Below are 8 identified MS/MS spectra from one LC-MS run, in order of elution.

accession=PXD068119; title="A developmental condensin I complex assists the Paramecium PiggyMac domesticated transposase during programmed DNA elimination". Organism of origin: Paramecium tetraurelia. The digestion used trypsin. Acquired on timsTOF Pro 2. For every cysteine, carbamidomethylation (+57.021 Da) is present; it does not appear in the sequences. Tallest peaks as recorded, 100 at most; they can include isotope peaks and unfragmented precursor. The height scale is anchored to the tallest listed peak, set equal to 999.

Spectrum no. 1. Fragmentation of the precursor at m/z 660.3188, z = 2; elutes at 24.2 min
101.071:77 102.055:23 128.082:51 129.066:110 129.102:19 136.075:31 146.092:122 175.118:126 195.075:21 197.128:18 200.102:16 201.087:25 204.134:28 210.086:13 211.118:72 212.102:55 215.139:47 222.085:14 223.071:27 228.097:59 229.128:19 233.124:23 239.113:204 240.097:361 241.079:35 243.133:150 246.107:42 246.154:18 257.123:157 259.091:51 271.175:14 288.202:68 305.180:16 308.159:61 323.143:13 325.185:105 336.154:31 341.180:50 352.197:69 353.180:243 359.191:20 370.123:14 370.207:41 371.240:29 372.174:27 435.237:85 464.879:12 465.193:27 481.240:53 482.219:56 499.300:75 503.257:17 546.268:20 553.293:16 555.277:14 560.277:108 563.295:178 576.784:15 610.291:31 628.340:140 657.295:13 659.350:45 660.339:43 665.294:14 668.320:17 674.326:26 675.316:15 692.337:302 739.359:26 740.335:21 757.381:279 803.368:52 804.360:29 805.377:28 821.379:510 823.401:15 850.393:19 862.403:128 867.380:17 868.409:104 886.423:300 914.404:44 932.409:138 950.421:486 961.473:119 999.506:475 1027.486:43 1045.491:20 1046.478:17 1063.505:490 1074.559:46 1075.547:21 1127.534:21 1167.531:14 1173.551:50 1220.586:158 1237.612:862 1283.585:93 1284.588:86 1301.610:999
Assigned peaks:
101.07: a1
102.06: imm. E
175.12: y1
215.14: int(LE-CO)
229.13: a2
239.11: b2-H2O
240.10: b2-NH3
241.08: int(EE-H2O)
243.13: int(LE)
257.12: b2
259.09: int(EE)
271.18: y2-NH3
288.20: y2
352.20: b3-H2O
353.18: b3-NH3
370.21: b3
371.24: y3-CH4SO
372.17: int(LEE)
435.24: y3
481.24: b4-H2O
482.22: b4-NH3
499.30: y4-CH4SO
546.27: y4-NH3
563.30: y4
628.34: y5-CH4SO
674.33: y5-H2O
675.32: y5-NH3
692.34: y5
757.38: y6-CH4SO
803.37: y6-H2O
804.36: y6-NH3
821.38: y6
867.38: b7-H2O
886.42: y7-CH4SO
932.41: y7-H2O
950.42: y7
999.51: y8-CH4SO
1045.49: y8-H2O
1046.48: y8-NH3
1063.51: y8
1173.55: y9-H2O
Best hit: QQLEEEQM(ox)LR, probability 0.99
Calculated mass: 1318.6187 Da | Share of listed intensity explained: 56% | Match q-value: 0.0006 | Measured neutral mass: 1318.623 Da

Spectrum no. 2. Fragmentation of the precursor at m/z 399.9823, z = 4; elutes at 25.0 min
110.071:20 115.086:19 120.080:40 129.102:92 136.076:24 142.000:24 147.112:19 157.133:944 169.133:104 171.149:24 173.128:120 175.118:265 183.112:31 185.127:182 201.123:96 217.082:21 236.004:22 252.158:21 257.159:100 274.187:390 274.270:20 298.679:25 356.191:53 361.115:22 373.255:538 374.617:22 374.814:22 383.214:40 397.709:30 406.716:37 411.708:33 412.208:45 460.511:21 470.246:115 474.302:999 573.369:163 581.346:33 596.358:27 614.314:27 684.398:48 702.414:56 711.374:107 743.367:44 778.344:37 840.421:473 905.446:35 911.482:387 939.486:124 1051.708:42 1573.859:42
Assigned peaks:
157.13: a2
173.13: int(VT-CO)
175.12: y1
183.11: int(VT-H2O)
185.13: b2
201.12: int(VT)
257.16: y2-NH3
274.19: y2
373.26: y3
474.30: y4
573.37: y5
684.40: y6-H2O
702.41: y6
711.37: int(PVRKDD)
Best hit: ALPVRKDDEVTVVR, probability 0.99
Calculated mass: 1595.8995 Da | Share of listed intensity explained: 65% | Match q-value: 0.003 | Measured neutral mass: 1595.900 Da

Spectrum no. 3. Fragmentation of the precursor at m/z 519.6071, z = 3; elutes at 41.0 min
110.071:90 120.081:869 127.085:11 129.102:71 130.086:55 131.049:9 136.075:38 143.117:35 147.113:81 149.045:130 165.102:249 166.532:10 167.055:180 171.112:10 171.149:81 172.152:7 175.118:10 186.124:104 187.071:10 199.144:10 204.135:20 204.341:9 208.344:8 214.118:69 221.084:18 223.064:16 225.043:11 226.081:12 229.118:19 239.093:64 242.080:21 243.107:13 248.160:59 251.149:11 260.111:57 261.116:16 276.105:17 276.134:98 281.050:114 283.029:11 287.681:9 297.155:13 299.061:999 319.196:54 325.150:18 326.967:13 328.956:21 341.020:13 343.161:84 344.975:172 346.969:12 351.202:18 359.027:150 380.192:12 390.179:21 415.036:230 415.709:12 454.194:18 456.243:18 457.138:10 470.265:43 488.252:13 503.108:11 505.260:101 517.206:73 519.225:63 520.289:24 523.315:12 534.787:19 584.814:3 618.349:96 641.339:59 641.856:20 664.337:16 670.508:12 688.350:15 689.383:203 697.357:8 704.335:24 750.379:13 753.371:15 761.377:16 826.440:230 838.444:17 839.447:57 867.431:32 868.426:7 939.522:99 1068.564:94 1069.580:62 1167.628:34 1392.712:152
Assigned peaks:
110.07: imm. H
120.08: imm. F
129.10: y1-H2O
130.09: y1-NH3
143.12: int(LG-CO)
147.11: y1
171.11: int(LG)
186.12: int(NV-CO)
187.07: int(GE)
214.12: int(NV)
229.12: int(VE)
243.11: int(QN)
248.16: y2
251.15: int(LH)
276.13: b2
319.20: y3
325.15: int(NVE-H2O)
343.16: int(NVE)
380.19: int(ELH)
390.18: b3
456.24: int(NVEL)
470.27: y9++
505.26: y5
534.79: y10++
618.35: y6
641.34: y12++
689.38: y7
826.44: y8
939.52: y9
1068.56: y10
1167.63: y11
Best hit: FQNVELHALGEATK, probability 0.99
Calculated mass: 1555.7995 Da | Share of listed intensity explained: 44% | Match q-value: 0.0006 | Measured neutral mass: 1555.799 Da

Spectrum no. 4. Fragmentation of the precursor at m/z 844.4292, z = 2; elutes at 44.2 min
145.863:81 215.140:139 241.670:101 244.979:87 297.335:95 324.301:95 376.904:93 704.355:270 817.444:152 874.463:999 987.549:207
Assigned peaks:
215.14: a2
704.36: y6
817.44: y7
874.46: y8
987.55: y9
Best hit: EITNDQLGITDNQVK, probability 0.90
Calculated mass: 1686.8424 Da | Share of listed intensity explained: 76% | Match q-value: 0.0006 | Measured neutral mass: 1686.844 Da

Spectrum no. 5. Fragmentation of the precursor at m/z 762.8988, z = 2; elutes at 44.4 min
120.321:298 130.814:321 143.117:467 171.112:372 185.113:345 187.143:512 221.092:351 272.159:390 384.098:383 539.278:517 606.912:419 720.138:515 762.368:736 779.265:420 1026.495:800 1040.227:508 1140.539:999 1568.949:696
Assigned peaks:
143.12: a2
171.11: b2
272.16: b3
539.28: y4
1026.50: y9
1140.54: y10
Best hit: GITINSATVEYQTK, probability 0.90
Calculated mass: 1523.7831 Da | Share of listed intensity explained: 39% | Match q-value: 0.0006 | Measured neutral mass: 1523.783 Da

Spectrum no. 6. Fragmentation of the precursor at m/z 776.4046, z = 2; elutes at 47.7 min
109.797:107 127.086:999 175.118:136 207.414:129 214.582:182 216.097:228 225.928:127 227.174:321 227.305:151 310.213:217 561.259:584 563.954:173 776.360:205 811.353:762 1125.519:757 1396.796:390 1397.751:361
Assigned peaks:
175.12: y1
216.10: int(SQ)
227.17: b2
310.21: b3-H2O
561.26: y5
811.35: y7
1125.52: y10
Best hit: LITVSQVSYPSSDR, probability 0.90
Calculated mass: 1550.7940 Da | Share of listed intensity explained: 52% | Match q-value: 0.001 | Measured neutral mass: 1550.795 Da

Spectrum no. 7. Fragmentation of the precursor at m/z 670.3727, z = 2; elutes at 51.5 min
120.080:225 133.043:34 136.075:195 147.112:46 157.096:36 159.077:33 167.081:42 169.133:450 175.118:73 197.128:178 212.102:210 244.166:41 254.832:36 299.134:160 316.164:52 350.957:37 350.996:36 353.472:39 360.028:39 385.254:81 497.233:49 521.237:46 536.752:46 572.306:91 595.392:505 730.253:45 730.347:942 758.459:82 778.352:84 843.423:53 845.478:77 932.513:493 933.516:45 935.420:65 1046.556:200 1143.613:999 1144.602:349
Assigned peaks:
136.08: imm. Y
169.13: a2
175.12: y1
197.13: b2
212.10: int(PN)
299.13: int(PNS)
385.25: y3
572.31: y10++
595.39: y5
758.46: y6
845.48: y7
932.51: y8
933.52: y8 isotope
1046.56: y9
1143.61: y10
Best hit: PVPNSSYPIPLR, probability 0.99
Calculated mass: 1338.7296 Da | Share of listed intensity explained: 62% | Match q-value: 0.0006 | Measured neutral mass: 1338.731 Da

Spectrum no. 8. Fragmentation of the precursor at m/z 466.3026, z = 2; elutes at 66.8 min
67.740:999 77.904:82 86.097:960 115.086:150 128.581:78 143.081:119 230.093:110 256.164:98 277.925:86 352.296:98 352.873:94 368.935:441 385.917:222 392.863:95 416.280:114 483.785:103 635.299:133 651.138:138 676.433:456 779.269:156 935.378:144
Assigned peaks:
86.10: imm. L/I
115.09: a2
143.08: b2
256.16: b3
416.28: y4
676.43: y6
Best hit: AAILFGVLK, probability 0.90
Calculated mass: 930.5902 Da | Share of listed intensity explained: 39% | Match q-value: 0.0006 | Measured neutral mass: 930.591 Da